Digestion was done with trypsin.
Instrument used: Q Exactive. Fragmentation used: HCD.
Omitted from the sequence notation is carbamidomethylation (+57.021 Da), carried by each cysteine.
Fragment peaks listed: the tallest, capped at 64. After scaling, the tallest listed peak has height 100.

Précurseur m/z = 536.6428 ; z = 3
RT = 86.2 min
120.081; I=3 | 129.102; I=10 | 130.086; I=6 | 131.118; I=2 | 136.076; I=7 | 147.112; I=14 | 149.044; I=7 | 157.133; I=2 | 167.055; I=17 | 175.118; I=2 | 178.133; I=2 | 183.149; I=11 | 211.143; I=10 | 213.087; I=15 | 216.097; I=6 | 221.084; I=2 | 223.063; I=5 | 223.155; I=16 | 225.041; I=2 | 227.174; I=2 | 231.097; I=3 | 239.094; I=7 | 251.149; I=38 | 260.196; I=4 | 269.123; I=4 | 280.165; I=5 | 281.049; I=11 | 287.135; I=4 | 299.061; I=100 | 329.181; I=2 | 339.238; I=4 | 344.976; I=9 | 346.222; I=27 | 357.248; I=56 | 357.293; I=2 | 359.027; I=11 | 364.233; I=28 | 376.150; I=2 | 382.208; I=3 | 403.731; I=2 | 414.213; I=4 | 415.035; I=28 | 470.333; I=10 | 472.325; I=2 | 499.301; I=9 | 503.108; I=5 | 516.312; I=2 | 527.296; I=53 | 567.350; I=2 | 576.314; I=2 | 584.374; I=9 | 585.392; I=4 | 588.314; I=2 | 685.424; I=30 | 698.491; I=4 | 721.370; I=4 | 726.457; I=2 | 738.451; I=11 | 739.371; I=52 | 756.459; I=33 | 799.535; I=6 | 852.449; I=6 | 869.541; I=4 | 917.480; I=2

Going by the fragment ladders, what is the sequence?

The precursor ion (m/z 536.6428, charge 3+) has a neutral mass of 1606.907 Da.

For the y series, read from the C-terminus and start from water plus a proton (19.018):
y1 147.112: +128.094 = K
y2 260.196: +113.084 = L/I
y3 357.248: +97.052 = P
y4 470.333: +113.085 = L/I
y5 584.374: +114.041 = N
y6 685.424: +101.050 = T
y7 756.459: +71.035 = A
y8 869.541: +113.082 = L/I
Taking the last y ion from MH+ leaves 738.37 = an open gap

b series read N-terminus first; origin at a proton (1.007):
b2 251.149: +250.142 = a gap (could be H + L/I, in either order)
b3 364.233: +113.084 = L/I
b4 527.296: +163.063 = Y
b6 739.371: +212.075 = a gap (could be D + P, in either order)

What the steps support is {250.142}LY{212.075}LATNLPLK; they leave the rest open. L stands for leucine or isoleucine, which have the same mass.

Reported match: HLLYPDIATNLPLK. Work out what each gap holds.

250.142 Da is HL, whose residues add up to 250.143.
212.075 Da is PD, whose residues add up to 212.080.
Calculated mass 1606.908 Da; observed 1606.907 Da.

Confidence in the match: 99%
Explained peaks:
| m/z | ion |
|---|---|
| 357.248 | y3+ |
| 527.296 | b4+ |
| 739.371 | b6+ |
| 251.149 | b2+ |
| 756.459 | y7+ |
| 685.424 | y6+ |
| 364.233 | b3+ |
| 346.222 | b3-H2O+ |
| 223.155 | a2+ |
| 213.087 | int. PD |
| 147.112 | y1+ |
| 738.451 | y7-H2O+ |
| 183.149 | int. LP-CO |
| 470.333 | y4+ |
| 129.102 | y1-H2O+ |
| 211.143 | int. LP |
| 584.374 | y5+ |
| 499.301 | a4+ |
| 136.076 | imm(Y) |
| 216.097 | int. TN |
| 130.086 | y1-NH3+ |
| 339.238 | y3-H2O+ |
| 287.135 | int. ATN |
| 260.196 | y2+ |
| 721.370 | b6-H2O+ |
| 869.541 | y8+ |
| 269.123 | int. ATN-H2O |
| 227.174 | int. LL |
| 567.350 | y5-NH3+ |
| 376.150 | int. YPD |
| 329.181 | int. TNL |